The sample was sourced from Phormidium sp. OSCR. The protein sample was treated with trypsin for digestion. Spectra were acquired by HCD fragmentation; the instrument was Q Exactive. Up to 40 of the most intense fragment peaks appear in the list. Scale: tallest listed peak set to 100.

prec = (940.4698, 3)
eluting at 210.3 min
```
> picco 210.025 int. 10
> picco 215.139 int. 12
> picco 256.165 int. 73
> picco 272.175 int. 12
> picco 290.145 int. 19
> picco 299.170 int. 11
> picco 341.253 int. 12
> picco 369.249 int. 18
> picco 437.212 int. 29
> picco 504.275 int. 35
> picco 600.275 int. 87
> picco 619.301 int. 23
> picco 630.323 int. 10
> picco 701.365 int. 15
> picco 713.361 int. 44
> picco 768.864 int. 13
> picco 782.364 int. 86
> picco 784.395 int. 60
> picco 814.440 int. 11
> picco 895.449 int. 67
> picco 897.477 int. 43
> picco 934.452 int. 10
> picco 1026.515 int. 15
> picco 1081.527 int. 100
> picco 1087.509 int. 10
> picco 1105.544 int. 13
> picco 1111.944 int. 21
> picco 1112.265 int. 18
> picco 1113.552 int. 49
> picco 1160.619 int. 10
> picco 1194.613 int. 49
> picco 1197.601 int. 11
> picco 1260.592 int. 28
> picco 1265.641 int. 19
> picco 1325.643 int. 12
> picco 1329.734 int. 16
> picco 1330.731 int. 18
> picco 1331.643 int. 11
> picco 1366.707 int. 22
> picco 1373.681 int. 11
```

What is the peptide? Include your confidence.
AIALYDDKSQGYQTALWLYDTIDR, 0.99

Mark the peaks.
1081.527 -> y8 | 782.364 -> y6 | 256.165 -> b3 | 895.449 -> y7 | 1194.613 -> y9 | 504.275 -> y4 | 619.301 -> y5 | 1366.707 -> y11 | 290.145 -> y2 | 1265.641 -> y10 | 369.249 -> b4 | 768.864 -> b14-H2O 2+ | 1105.544 -> b10 | 341.253 -> a4 | 215.139 -> int. TI | 1325.643 -> b12 | 934.452 -> precursor-H2O 3+

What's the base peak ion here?
The signal at m/z 1081.527 is annotated y8: the last 8 residues (WLYDTIDR), charge 1+.

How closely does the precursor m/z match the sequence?
Using the theoretical m/z of 940.4677, one obtains an error of +2.2 ppm.

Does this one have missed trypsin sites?
1 left uncut: after K8.

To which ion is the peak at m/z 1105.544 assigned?
The peak at m/z 1105.544 is the ion b10, which here means the first 10 residues (AIALYDDKSQ), charge 1+.